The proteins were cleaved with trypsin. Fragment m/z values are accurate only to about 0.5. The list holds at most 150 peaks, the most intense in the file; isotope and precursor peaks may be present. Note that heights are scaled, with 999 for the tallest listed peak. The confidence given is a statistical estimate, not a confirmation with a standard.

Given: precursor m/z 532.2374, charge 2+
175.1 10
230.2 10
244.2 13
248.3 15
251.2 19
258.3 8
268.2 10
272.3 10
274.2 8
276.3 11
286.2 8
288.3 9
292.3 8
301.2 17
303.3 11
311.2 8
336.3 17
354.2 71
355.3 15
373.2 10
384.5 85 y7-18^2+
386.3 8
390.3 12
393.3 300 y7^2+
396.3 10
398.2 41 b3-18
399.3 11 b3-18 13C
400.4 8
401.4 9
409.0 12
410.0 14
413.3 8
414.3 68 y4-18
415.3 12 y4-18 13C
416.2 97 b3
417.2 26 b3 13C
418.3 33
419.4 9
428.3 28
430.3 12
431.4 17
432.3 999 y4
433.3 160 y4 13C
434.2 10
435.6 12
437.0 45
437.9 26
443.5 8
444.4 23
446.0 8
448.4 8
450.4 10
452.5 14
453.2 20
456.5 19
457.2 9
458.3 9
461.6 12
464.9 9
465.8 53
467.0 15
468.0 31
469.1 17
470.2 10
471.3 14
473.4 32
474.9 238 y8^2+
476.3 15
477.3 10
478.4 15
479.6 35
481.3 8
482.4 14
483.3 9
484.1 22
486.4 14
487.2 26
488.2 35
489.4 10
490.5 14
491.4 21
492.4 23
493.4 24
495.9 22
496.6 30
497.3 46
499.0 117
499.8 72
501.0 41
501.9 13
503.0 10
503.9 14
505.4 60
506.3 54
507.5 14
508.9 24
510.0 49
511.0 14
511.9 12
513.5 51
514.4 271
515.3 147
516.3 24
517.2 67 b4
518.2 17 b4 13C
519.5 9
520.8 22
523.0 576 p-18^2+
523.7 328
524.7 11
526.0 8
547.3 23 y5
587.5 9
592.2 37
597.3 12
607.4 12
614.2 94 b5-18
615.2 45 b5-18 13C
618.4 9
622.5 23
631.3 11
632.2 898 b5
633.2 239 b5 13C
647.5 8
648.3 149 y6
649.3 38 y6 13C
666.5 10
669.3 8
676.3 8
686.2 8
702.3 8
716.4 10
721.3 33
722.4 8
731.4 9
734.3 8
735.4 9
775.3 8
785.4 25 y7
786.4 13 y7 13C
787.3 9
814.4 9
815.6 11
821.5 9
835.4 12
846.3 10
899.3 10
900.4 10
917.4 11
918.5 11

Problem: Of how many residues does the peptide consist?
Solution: Number of residues: 9.

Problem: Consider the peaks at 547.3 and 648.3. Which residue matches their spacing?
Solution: Delta = 101.0; match: threonine (T) (residue mass 101.0).

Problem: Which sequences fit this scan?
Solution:
  DYHTDPSTK: almost certain, 99%

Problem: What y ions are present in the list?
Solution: y4, y5, y6, y7 and y8.

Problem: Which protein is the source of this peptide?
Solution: Calcium-transporting ATPase (CGI_10023684, K1QZU8), residues 630 to 638 (shared; other genes: 1).

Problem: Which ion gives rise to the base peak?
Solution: m/z 432.3 is labelled y4, which refers to the last 4 residues (PSTK), charge 1+.

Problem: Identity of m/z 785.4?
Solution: The peak at m/z 785.4 is the ion y7, which here means the last 7 residues (HTDPSTK), charge 1+.